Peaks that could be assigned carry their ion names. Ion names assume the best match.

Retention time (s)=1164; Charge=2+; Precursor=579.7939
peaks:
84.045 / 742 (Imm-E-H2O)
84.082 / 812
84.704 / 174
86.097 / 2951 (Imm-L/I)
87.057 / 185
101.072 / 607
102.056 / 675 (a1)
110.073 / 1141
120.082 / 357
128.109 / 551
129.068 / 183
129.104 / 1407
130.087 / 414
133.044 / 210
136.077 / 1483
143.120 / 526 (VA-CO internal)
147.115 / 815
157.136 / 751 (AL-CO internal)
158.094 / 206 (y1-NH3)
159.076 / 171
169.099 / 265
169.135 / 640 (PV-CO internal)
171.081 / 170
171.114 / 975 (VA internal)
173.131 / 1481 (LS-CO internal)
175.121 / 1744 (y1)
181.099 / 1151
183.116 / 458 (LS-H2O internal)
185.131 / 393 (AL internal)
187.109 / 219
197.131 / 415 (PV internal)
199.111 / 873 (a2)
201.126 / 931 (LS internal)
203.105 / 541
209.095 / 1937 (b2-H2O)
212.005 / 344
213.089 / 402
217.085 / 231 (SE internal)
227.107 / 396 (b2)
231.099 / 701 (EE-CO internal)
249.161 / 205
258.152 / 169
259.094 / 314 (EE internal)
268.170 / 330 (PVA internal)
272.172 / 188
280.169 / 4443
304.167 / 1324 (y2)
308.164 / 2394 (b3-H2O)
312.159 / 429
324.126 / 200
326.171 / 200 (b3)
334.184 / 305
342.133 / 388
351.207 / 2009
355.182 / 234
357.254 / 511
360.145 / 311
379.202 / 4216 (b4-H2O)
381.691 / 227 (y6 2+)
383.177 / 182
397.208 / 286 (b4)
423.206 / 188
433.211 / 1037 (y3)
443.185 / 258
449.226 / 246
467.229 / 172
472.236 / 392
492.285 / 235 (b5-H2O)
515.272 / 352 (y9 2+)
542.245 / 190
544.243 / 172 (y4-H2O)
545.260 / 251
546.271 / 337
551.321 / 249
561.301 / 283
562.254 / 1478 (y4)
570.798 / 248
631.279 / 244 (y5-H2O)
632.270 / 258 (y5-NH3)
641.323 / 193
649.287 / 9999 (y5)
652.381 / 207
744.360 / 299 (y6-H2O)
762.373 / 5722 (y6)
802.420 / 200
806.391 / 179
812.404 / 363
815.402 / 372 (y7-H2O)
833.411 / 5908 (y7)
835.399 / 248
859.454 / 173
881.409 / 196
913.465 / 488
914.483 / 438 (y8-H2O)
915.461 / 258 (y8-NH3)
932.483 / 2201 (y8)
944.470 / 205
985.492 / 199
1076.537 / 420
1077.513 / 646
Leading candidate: EPVALSEEER (prob. 99%)
Formula: C48H79N13O20; Theoretical neutral mass: 1157.5564 Da; Backbone bonds with an ion: 9 of 9; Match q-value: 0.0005; Source protein: Splicing factor 3B subunit 2 (SF3B2, Q13435); Position in protein: 137-146; Neutral mass: 1157.573 Da; Specificity: one end was not made by the enzyme

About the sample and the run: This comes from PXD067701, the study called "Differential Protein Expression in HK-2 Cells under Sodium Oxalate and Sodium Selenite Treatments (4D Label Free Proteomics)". organism=Homo sapiens. Conditions of this sample: strain: HK-2; material: cells; treatment: sodium oxalate. For digestion, trypsin was used. Mass spectrometer Q Exactive, fragmentation HCD.